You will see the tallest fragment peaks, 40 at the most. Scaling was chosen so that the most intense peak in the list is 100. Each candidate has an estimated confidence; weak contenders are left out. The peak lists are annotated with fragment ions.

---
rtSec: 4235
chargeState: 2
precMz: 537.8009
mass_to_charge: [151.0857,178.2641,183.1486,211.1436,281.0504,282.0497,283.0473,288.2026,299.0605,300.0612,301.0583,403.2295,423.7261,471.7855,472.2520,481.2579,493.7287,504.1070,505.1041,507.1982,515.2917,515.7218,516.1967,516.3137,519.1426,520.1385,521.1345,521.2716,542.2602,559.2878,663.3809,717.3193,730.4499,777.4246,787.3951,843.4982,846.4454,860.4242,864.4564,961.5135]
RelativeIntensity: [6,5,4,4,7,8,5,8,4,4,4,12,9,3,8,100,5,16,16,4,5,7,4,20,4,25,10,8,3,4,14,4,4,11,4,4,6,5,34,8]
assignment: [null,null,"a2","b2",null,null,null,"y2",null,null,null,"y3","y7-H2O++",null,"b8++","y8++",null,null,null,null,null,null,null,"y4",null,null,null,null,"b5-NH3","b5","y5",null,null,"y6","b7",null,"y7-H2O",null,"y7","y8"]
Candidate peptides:
* LPSNFLDRL (almost certain)
Chemical formula: C49H79N13O14; Calculated monoisotopic mass: 1073.5869 Da; Precursor error: +0.3 ppm; Protein match: Protein EFR3 homolog B (EFR3B, Q9Y2G0); Species: Homo sapiens; Precursor neutral mass: 1073.587 Da; Residues whose order the peaks leave open: none

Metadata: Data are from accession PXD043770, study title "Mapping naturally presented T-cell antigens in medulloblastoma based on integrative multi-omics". Taxonomy: Homo sapiens. Conditions of this sample: material: brain tumor tissue; clinical group: medulloblastoma; extract: HLA class I immunoprecipitation (W6/32). Peptides analyzed as is, no protease digest. Run on Orbitrap Fusion Lumos, fragmented with CID.